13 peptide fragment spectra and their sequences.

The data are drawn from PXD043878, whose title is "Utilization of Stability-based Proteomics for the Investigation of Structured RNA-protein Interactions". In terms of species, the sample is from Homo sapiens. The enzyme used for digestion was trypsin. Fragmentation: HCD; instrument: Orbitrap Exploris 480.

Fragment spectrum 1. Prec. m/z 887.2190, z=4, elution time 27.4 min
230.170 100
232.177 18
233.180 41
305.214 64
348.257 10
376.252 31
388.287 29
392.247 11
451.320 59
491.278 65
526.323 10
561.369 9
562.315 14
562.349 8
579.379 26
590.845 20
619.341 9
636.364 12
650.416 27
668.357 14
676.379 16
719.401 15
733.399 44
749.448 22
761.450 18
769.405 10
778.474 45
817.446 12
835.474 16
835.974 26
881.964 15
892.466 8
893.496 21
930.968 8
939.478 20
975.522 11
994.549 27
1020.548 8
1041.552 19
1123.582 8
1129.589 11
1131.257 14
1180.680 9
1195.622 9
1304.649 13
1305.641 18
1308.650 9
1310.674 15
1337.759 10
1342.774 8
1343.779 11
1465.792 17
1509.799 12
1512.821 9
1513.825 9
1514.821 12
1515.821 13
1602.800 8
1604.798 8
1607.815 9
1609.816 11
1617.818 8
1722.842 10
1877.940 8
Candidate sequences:
1. [TMTpro]-ADAGK[TMTpro]EGNNPAENGDAK[TMTpro]TDQAQK[TMTpro]	99%
Modifications: a TMTpro tag on the N-terminus, a TMTpro tag on K5, a TMTpro tag on K17 and a TMTpro tag on K23
Formula: C124[13C]28H249N35[15N]8O52
From protein: Non-histone chromosomal protein HMG-17 (HMGN2, P05204)
Residues: 60-82
Protein's organism: Homo sapiens
Annotated peaks: 305.214 is intact tag, 348.257 is a1, 376.252 is b1, 451.320 is y1, 491.278 is b2, 526.323 is b5^2+, 561.369 is y2-H2O, 562.315 is b3, 562.349 is y2-NH3, 579.379 is y2, 590.845 is b6^2+, 619.341 is b4, 650.416 is y3, 676.379 is b8^2+, 733.399 is b9^2+, 749.448 is y8^2+, 761.450 is y4-NH3, 778.474 is y4, 817.446 is b11^2+, 835.474 is y10^2+, 835.974 is y10^2+ M+1, 881.964 is b12^2+, 893.496 is y5, 994.549 is y6, 1180.680 is b6, 1465.792 is b9

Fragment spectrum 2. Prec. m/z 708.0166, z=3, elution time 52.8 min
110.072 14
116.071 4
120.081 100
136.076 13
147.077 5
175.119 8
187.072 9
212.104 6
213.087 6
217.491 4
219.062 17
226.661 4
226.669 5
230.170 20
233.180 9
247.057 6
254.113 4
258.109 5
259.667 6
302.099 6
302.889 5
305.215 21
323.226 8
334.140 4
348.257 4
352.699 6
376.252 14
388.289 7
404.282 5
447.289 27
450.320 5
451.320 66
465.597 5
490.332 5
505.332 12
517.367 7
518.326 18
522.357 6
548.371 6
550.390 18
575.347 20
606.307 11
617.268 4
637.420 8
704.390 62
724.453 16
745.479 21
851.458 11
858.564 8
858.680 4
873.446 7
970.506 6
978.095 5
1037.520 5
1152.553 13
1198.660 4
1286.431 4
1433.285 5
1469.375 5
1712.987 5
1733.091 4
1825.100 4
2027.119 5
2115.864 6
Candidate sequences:
1. [TMTpro]-AAAGEFADDPC[Methylthio]SSVK[TMTpro]	99%
Modifications: a TMTpro tag on the N-terminus, methylthio (MMTS) blocking on C11 and a TMTpro tag on K15
Formula: C78[13C]14H146N18[15N]4O30S2
From protein: Catenin alpha-1 (CTNNA1, P35221)
Residues: 106-120
Protein's organism: Homo sapiens
Annotated peaks: 120.081 is immonium F, 187.072 is int. GE, 213.087 is int. DP, 219.062 is int. PC[Methylthio]-CO, 247.057 is int. PC[Methylthio], 258.109 is int. AGE, 302.099 is int. ADD, 305.215 is intact tag, 334.140 is int. GEF, 348.257 is a1, 376.252 is b1, 447.289 is b2, 451.320 is y1, 490.332 is a3, 518.326 is b3, 550.390 is y2, 575.347 is b4, 637.420 is y3, 704.390 is b5, 724.453 is y4, 851.458 is b6, 873.446 is y5, 970.506 is y6, 1037.520 is b8, 1152.553 is b9

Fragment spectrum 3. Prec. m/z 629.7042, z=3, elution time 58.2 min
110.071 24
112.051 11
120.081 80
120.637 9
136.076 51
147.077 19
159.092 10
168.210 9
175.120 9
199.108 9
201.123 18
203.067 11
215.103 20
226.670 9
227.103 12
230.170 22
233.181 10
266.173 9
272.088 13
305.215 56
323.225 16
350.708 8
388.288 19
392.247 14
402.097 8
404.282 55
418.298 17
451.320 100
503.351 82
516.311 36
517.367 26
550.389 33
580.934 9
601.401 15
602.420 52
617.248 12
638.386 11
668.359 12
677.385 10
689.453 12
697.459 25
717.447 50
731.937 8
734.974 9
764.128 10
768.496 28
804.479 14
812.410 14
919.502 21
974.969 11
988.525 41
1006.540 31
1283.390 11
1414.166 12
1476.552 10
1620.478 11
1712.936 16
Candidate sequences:
1. [TMTpro]-VVVDSDSLAFVK[TMTpro]	99%
Modifications: a TMTpro tag on the N-terminus and a TMTpro tag on K12
Formula: C74[13C]14H145N15[15N]4O25
From protein: Iron-sulfur cluster assembly 2 homolog, mitochondrial (ISCA2, Q86U28)
Residues: 106-117
Protein's organism: Homo sapiens
Annotated peaks: 120.081 is immonium F, 201.123 is int. SL, 203.067 is int. DS, 215.103 is int. VD, 305.215 is intact tag, 404.282 is b1, 451.320 is y1, 503.351 is b2, 550.389 is y2, 602.420 is b3, 689.453 is a4, 697.459 is y3, 717.447 is b4, 768.496 is y4, 804.479 is b5, 919.502 is b6, 988.525 is b7-H2O, 1006.540 is b7

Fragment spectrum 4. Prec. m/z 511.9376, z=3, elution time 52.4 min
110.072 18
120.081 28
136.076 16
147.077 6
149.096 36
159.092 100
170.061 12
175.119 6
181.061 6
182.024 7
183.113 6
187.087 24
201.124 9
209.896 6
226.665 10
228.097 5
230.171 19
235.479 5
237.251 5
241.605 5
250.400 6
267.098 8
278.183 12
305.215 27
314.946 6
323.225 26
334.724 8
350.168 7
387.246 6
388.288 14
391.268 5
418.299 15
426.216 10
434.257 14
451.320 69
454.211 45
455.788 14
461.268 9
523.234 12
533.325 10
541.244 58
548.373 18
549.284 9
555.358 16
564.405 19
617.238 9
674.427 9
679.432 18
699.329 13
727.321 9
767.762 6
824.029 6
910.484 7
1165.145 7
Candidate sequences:
1. [TMTpro]-C[Methylthio]SWQDLK[TMTpro]	98%
Modifications: a TMTpro tag on the N-terminus, methylthio (MMTS) blocking on C1 and a TMTpro tag on K7
Formula: C55[13C]14H110N12[15N]4O18S2
Annotated peaks: 159.092 is immonium W, 305.215 is intact tag, 426.216 is a1, 451.320 is y1, 454.211 is b1, 523.234 is b2-H2O, 541.244 is b2, 564.405 is y2, 679.432 is y3, 699.329 is a3, 727.321 is b3

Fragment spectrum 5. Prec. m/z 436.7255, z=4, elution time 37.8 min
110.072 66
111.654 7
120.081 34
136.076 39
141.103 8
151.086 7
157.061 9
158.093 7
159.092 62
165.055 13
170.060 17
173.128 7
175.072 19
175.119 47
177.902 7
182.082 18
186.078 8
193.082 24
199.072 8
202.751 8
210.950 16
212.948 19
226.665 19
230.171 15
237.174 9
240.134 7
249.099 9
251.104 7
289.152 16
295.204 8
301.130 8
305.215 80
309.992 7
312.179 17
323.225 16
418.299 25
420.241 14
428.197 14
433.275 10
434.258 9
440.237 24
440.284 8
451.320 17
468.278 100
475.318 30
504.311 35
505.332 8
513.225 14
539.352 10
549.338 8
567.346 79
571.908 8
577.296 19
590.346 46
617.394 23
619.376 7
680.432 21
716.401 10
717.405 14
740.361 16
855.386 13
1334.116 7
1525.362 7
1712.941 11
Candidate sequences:
1. [TMTpro]-LGDLWDYHQHR	99%
Modifications: a TMTpro tag on the N-terminus
Formula: C73[13C]7H115N21[15N]2O21
From protein: Iron-sulfur cluster assembly factor IBA57, mitochondrial (IBA57, Q5T440)
Residues: 213-223
Protein's organism: Homo sapiens
Annotated peaks: 110.072 is immonium H, 136.076 is immonium Y, 158.093 is y1-NH3, 159.092 is immonium W, 175.119 is y1, 289.152 is y4^2+, 305.215 is intact tag, 312.179 is y2, 418.299 is b1, 428.197 is y6^2+, 440.237 is y3, 475.318 is b2, 577.296 is y4, 590.346 is b3, 740.361 is y5, 855.386 is y6

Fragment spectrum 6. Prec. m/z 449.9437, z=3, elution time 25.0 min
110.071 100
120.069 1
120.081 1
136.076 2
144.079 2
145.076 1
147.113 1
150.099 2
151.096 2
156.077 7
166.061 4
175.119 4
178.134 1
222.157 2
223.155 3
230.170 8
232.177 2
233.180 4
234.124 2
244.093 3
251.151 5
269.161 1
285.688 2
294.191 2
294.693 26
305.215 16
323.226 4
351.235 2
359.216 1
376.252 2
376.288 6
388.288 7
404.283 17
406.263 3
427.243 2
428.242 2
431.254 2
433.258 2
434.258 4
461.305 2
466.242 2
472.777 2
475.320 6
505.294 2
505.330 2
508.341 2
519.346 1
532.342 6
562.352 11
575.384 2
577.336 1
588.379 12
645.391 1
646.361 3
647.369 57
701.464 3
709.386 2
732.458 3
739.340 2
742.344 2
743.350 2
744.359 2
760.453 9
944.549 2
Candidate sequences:
1. [TMTpro]-VAGDLHK[TMTpro]	95%
Modifications: a TMTpro tag on the N-terminus and a TMTpro tag on K7
Formula: C48[13C]14H104N12[15N]4O16
From protein: Kinectin (KTN1, Q86UP2)
Residues: 1279-1285
Protein's organism: Homo sapiens
Annotated peaks: 110.071 is immonium H, 223.155 is int. LH-CO, 244.093 is int. AGD, 251.151 is int. LH, 294.693 is y2^2+, 305.215 is intact tag, 351.235 is y3^2+, 376.288 is a1, 404.283 is b1, 472.777 is y6^2+, 475.320 is b2, 532.342 is b3, 588.379 is y2, 647.369 is b4, 701.464 is y3, 732.458 is a5, 760.453 is b5, 944.549 is y6

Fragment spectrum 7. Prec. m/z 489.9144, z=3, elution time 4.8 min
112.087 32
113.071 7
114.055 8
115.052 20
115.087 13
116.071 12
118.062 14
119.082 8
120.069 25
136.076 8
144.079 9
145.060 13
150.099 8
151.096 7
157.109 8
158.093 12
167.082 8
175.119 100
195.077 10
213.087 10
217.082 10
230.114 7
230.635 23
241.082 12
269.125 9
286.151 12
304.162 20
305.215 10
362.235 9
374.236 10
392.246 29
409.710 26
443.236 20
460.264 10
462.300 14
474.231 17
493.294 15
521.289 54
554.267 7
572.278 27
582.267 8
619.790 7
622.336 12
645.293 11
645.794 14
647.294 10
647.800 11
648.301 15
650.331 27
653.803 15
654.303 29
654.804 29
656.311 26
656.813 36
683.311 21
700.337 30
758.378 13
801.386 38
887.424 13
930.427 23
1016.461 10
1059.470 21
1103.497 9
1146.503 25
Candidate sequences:
1. [TMTpro]-SEETQERER	99%
Modifications: a TMTpro tag on the N-terminus
Formula: C52[13C]7H99N17[15N]2O24
From protein: Eukaryotic translation initiation factor 4B (EIF4B, P23588)
Residues: 409-417
Protein's organism: Homo sapiens
Annotated peaks: 112.087 is immonium R-NH3, 157.109 is y1-H2O, 158.093 is y1-NH3, 175.119 is y1, 230.114 is int. TQ, 230.635 is y3^2+, 286.151 is y2-H2O, 304.162 is y2, 305.215 is intact tag, 392.246 is b1, 409.710 is y6^2+, 443.236 is y3-NH3, 460.264 is y3, 474.231 is y7^2+, 493.294 is a2, 521.289 is b2, 572.278 is y4-NH3, 622.336 is a3, 650.331 is b3, 700.337 is y5-NH3, 801.386 is y6-NH3, 930.427 is y7-NH3, 1059.470 is y8-NH3

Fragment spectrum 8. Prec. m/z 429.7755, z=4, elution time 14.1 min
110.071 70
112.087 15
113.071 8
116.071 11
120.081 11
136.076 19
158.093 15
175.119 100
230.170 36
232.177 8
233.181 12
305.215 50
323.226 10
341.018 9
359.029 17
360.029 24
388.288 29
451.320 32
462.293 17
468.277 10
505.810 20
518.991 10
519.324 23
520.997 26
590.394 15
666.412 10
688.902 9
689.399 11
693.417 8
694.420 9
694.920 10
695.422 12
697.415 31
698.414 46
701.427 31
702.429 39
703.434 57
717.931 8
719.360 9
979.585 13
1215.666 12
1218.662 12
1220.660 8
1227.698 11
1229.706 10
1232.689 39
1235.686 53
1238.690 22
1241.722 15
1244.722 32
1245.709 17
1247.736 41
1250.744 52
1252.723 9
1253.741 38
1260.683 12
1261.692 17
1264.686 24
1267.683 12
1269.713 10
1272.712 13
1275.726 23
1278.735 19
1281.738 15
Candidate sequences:
1. [TMTpro]-K[TMTpro]GESVK[TMTpro]R	90%
Modifications: a TMTpro tag on the N-terminus, a TMTpro tag on K1 and a TMTpro tag on K6
Formula: C57[13C]21H137N15[15N]6O20
From protein: Poly(rC)-binding protein 1 (PCBP1, Q15365)
Residues: 32-38
Protein's organism: Homo sapiens
Annotated peaks: 112.087 is immonium R-NH3, 158.093 is y1-NH3, 175.119 is y1, 305.215 is intact tag, 462.293 is b3^2+, 505.810 is b4^2+, 590.394 is y2-NH3, 979.585 is y6

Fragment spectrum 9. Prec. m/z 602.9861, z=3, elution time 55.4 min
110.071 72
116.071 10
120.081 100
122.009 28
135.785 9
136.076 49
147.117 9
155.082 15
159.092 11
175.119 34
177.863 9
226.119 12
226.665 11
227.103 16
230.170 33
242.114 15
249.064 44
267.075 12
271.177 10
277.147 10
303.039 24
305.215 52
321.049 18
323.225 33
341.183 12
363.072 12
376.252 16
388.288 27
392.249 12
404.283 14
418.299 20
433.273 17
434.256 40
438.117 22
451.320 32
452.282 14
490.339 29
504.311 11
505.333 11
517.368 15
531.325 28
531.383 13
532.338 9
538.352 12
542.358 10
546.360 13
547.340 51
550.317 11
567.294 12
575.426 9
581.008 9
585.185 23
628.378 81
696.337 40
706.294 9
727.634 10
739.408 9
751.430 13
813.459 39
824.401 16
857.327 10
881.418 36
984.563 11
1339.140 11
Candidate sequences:
1. [TMTpro]-ELC[Methylthio]QGLGQPGSVLR	99%
Modifications: a TMTpro tag on the N-terminus and methylthio (MMTS) blocking on C3
Formula: C70[13C]7H132N20[15N]2O23S2
From protein: Ribonuclease inhibitor (RNH1, P13489)
Residues: 360-373
Protein's organism: Homo sapiens
Annotated peaks: 175.119 is y1, 242.114 is int. PGS, 271.177 is y2-NH3, 305.215 is intact tag, 341.183 is int. PGSV, 434.256 is b1, 531.325 is y5, 547.340 is b2, 628.378 is y6, 696.337 is b3, 739.408 is y7-NH3, 813.459 is y8, 824.401 is b4, 881.418 is b5

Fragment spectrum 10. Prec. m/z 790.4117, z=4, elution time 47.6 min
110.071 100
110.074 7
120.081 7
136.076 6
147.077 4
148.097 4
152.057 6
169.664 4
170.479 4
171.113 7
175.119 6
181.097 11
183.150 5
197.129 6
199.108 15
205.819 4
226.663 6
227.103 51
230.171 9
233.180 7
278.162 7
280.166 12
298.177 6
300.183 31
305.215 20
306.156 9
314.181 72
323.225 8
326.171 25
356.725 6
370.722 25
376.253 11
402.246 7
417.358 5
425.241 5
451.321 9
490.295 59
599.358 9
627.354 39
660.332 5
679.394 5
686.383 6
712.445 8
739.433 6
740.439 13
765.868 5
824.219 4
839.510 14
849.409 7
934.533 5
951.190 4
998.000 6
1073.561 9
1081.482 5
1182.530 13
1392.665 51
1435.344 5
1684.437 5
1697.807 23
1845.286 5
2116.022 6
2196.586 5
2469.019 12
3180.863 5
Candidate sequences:
1. [TMTpro]-ANHLVPEVPTVPAHPLTYEEEEVAGR	99%
Modifications: a TMTpro tag on the N-terminus
Formula: C135[13C]7H221N35[15N]2O44
From protein: Zinc finger and BTB domain-containing protein 7B (ZBTB7B, O15156)
Residues: 216-241
Protein's organism: Homo sapiens
Annotated peaks: 110.071 is immonium H, 136.076 is immonium Y, 171.113 is int. VA, 175.119 is y1, 181.097 is int. PT-H2O, 197.129 is int. VP, 199.108 is int. PT, 227.103 is int. PE, 280.166 is int. VPT-H2O, 298.177 is int. VPT, 305.215 is intact tag, 306.156 is int. PAH, 314.181 is b3^2+, 326.171 is int. VPE, 370.722 is b4^2+, 376.253 is b1, 402.246 is y4, 425.241 is int. VPEV, 490.295 is b2, 599.358 is a3, 627.354 is b3, 660.332 is y6, 712.445 is a4, 740.439 is b4, 839.510 is b5, 849.409 is y15^2+, 998.000 is y18^2+, 1081.482 is y9, 1182.530 is y10, 1392.665 is y12, 1697.807 is y15

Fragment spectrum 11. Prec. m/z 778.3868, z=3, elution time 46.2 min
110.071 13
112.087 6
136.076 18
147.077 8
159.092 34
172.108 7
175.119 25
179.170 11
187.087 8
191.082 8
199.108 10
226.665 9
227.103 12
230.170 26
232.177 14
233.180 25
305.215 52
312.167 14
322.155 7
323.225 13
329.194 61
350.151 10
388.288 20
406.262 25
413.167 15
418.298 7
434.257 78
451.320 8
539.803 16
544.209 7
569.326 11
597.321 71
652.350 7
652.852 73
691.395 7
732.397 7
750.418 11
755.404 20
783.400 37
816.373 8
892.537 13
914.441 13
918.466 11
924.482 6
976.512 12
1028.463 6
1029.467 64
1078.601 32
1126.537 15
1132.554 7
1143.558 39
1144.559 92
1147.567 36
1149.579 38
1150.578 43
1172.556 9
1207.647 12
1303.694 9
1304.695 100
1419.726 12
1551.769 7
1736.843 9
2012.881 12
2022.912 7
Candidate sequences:
1. [TMTpro]-EYWMDPEGEMK[TMTpro]PGR	99%
Modifications: a TMTpro tag on the N-terminus and a TMTpro tag on K11
Formula: C91[13C]14H159N21[15N]4O30S2
From protein: Activated RNA polymerase II transcriptional coactivator p15 (SUB1, P53999)
Residues: 87-100
Protein's organism: Homo sapiens
Annotated peaks: 112.087 is immonium R-NH3, 136.076 is immonium Y, 159.092 is immonium W, 175.119 is y1, 199.108 is int. PE-CO, 227.103 is int. PE, 305.215 is intact tag, 312.167 is y3-NH3, 322.155 is int. YW-CO, 329.194 is y3, 350.151 is int. YW, 406.262 is a1, 413.167 is int. PEGE, 434.257 is b1, 539.803 is y7^2+, 544.209 is int. PEGEM, 569.326 is a2, 597.321 is b2, 652.852 is y9^2+, 750.418 is int. GEMK[TMTpro], 755.404 is a3, 783.400 is b3, 892.537 is y5, 914.441 is b4, 976.512 is int. PEGEMK[TMTpro], 1029.467 is b5, 1078.601 is y7, 1207.647 is y8, 1304.695 is y9, 1419.726 is y10, 1736.843 is y12

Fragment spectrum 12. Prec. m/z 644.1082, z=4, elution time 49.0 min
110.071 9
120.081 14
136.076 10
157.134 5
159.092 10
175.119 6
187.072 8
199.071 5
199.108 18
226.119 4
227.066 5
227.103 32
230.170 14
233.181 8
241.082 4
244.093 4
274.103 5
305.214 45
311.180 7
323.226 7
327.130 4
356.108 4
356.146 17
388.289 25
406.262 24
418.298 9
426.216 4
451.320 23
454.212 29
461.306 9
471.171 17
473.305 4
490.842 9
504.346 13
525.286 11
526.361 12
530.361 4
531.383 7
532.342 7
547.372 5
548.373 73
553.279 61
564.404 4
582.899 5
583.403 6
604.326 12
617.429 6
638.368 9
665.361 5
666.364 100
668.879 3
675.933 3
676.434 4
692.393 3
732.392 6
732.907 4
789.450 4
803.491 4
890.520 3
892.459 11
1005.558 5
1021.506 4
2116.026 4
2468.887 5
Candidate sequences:
1. [TMTpro]-C[Methylthio]VLPEEDSGELAK[TMTpro]PK[TMTpro]	99%
Modifications: a TMTpro tag on the N-terminus, methylthio (MMTS) blocking on C1, a TMTpro tag on K13 and a TMTpro tag on K15
Formula: C94[13C]21H192N20[15N]6O34S2
From protein: Serine-threonine kinase receptor-associated protein (STRAP, Q9Y3F4)
Residues: 305-319
Protein's organism: Homo sapiens
Annotated peaks: 187.072 is int. GE, 199.108 is int. PE-CO, 227.103 is int. PE, 274.103 is int. SGE, 305.214 is intact tag, 356.146 is int. PEE, 426.216 is a1, 451.320 is y1, 454.212 is b1, 471.171 is int. PEED, 490.842 is y3^2+, 504.346 is int. AK[TMTpro], 525.286 is a2, 526.361 is y4^2+, 530.361 is y2-H2O, 548.373 is y2, 553.279 is b2, 582.899 is y5^2+, 583.403 is y5^2+ M+1, 617.429 is int. LAK[TMTpro], 638.368 is a3, 666.364 is b3, 675.933 is y7^2+, 676.434 is y7^2+ M+1, 892.459 is b5, 1021.506 is b6

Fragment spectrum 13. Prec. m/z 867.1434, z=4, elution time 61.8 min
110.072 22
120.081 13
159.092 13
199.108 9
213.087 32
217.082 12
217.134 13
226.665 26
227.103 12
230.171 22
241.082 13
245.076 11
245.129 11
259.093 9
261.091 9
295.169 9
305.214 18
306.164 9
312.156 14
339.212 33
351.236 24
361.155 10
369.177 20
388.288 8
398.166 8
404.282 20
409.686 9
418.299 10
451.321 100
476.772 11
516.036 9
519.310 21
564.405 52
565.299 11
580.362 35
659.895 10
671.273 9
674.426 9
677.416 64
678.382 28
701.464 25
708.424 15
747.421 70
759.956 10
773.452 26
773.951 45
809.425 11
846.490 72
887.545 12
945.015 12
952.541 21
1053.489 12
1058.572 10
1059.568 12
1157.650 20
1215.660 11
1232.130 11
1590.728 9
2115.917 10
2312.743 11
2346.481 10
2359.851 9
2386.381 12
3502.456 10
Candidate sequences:
1. [TMTpro]-EMLMEDVGSEEEQEEEDEAPFQEK[TMTpro]	90%
Modifications: a TMTpro tag on the N-terminus and a TMTpro tag on K24
Formula: C133[13C]14H227N29[15N]4O58S2
From protein: Nuclear ubiquitous casein and cyclin-dependent kinase substrate 1 (NUCKS1, Q9H1E3)
Residues: 105-128
Protein's organism: Homo sapiens
Annotated peaks: 120.081 is immonium F, 305.214 is intact tag, 451.321 is y1, 476.772 is y5^2+, 565.299 is b2, 580.362 is y2, 678.382 is b3, 708.424 is y3, 809.425 is b4, 952.541 is y5, 1053.489 is b6